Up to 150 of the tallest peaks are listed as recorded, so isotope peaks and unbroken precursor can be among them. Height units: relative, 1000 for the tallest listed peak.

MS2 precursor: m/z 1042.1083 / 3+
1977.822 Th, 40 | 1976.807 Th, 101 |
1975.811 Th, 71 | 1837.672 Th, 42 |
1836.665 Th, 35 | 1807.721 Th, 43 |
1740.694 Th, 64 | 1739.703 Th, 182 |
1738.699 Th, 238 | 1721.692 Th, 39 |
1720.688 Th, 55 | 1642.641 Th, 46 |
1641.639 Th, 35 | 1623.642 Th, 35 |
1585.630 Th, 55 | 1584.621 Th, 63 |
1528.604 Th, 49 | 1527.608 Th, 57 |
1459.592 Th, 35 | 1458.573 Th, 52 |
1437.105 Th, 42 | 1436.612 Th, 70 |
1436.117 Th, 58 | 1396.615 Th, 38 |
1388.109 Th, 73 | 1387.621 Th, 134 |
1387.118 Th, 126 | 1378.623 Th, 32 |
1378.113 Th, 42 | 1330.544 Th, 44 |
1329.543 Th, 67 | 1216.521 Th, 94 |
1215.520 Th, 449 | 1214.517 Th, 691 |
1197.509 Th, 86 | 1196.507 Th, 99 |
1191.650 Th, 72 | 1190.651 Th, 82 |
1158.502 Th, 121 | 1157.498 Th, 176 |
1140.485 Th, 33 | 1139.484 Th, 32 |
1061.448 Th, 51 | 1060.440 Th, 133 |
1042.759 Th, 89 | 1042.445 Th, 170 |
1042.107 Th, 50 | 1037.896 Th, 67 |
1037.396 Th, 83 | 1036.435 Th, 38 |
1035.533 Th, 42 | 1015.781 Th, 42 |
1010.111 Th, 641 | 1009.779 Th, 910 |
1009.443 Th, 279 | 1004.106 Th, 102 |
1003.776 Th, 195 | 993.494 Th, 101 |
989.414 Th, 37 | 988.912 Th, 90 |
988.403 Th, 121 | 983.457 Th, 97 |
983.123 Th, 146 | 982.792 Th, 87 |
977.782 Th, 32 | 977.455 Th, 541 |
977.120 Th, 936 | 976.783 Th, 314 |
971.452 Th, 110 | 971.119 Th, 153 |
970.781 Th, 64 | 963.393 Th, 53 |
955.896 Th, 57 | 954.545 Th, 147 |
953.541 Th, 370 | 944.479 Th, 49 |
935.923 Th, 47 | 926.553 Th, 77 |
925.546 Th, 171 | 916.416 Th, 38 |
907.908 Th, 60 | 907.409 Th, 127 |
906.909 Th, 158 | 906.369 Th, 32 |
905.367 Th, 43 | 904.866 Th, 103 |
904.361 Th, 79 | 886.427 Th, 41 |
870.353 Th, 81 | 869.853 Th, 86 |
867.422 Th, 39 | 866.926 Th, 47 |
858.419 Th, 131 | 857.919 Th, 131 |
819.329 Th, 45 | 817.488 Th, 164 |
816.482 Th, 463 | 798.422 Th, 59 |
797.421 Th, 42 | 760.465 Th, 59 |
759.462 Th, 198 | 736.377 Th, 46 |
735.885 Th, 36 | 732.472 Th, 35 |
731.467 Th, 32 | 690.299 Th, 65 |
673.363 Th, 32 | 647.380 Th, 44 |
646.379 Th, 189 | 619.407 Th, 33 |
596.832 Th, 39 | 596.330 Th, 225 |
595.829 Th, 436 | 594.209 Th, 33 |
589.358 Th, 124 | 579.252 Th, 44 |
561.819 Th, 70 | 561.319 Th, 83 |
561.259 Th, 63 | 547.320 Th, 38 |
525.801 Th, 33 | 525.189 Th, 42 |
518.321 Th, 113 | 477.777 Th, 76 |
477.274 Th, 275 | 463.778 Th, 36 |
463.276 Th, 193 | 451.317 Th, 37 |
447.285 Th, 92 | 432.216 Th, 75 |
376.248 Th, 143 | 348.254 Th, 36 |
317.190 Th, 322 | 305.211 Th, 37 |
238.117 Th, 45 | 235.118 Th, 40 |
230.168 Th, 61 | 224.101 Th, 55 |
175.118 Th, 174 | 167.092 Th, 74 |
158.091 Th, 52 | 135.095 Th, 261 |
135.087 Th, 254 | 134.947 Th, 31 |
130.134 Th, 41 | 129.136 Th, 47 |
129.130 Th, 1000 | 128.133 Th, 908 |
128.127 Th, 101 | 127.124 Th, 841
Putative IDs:
1. [+304.2071]-AAAAGLGHPAS[+79.9663]PGGS[+79.9663]EDGPPGSEEEDAAR (99%)
PTMs: a TMTpro tag on the N-terminus, phosphorylation on S11 and phosphorylation on S15 | Chemical formula: C116[13C]7H193N35[15N]2O54P2 | Precursor mass error: -3.6 ppm | Intensity explained: 67% | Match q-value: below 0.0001 | Protein: AT-rich interactive domain-containing protein 3A (ARID3A, Q99856) | Protein positions: 67-95 | Observed mass: 3123.303 Da
Fragment ions: 127.124: reporter ion | 128.127: reporter ion | 128.133: reporter ion | 129.130: reporter ion | 129.136: reporter ion | 130.134: reporter ion | 158.091: y(1)-NH3 | 175.118: y(1) | 235.118: HP internal | 305.211: cleaved tag | 317.190: y(3) | 348.254: a(1) | 376.248: b(1) | 432.216: y(4) | 447.285: b(2) | 477.274: b(8)++ | 477.777: b(8)++ M+1 | 518.321: b(3) | 525.801: b(9)++ | 561.259: y(5) | 561.319: b(10)++ | 561.819: b(10)++ M+1 | 579.252: y(11)++ | 589.358: b(4) | 595.829: b(11)-H3PO4++ | 596.330: b(11)-H3PO4++ M+1 | 596.832: b(11)-H3PO4++ M+2 | 646.379: b(5) | 647.380: b(5) M+1 | 690.299: y(6) | 731.467: a(6) | 759.462: b(6) | 760.465: b(6) M+1 | 816.482: b(7) | 817.488: b(7) M+1 | 869.853: y(18)-H3PO4++ | 870.353: y(18)-H3PO4++ M+1 | 906.909: b(17)-H3PO4++ | 907.409: b(17)-H3PO4++ M+1 | 907.908: b(17)-H3PO4++ M+2 | 925.546: a(8) | 926.553: a(8) M+1 | 953.541: b(8) | 954.545: b(8) M+1 | 955.896: b(17)++ | 963.393: y(9) | 1009.443: precursor-H3PO4+++ | 1009.779: precursor-H3PO4+++ M+1 | 1010.111: precursor-H3PO4+++ M+2 | 1036.435: precursor-NH3+++ | 1037.396: y(21)-H3PO4++ | 1037.896: y(21)-H3PO4++ M+1 | 1042.107: precursor+++ | 1042.445: precursor+++ M+1 | 1060.440: y(10) | 1061.448: y(10) M+1 | 1139.484: y(11)-H2O | 1140.485: y(11)-H2O M+1 | 1157.498: y(11) | 1158.502: y(11) M+1 | 1190.651: b(11)-H3PO4 | 1191.650: b(11)-H3PO4 M+1 | 1196.507: y(12)-H2O | 1197.509: y(12)-H2O M+1 | 1214.517: y(12) | 1215.520: y(12) M+1 | 1216.521: y(12) M+2 | 1329.543: y(13) | 1330.544: y(13) M+1 | 1458.573: y(14) | 1527.608: y(15)-H3PO4 | 1528.604: y(15)-H3PO4 M+1 | 1584.621: y(16)-H3PO4 | 1585.630: y(16)-H3PO4 M+1 | 1641.639: y(17)-H3PO4 | 1642.641: y(17)-H3PO4 M+1 | 1738.699: y(18)-H3PO4 | 1739.703: y(18)-H3PO4 M+1 | 1740.694: y(18)-H3PO4 M+2 | 1836.665: y(18) | 1837.672: y(18) M+1

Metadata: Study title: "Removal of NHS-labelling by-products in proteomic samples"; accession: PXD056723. The study's record names Homo sapiens and Bos taurus. Experimental condition: strain: Expi293; material: cell line tryptic peptides; treatment: pooled quench conditions; extract: phosphopeptide enriched (Zr IMAC); pooled channels: Tris, hydroxylamine, methylamine quench. Digestion enzyme: trypsin. The peptide ions were fragmented by HCD; the mass spectrometer was Orbitrap Ascend.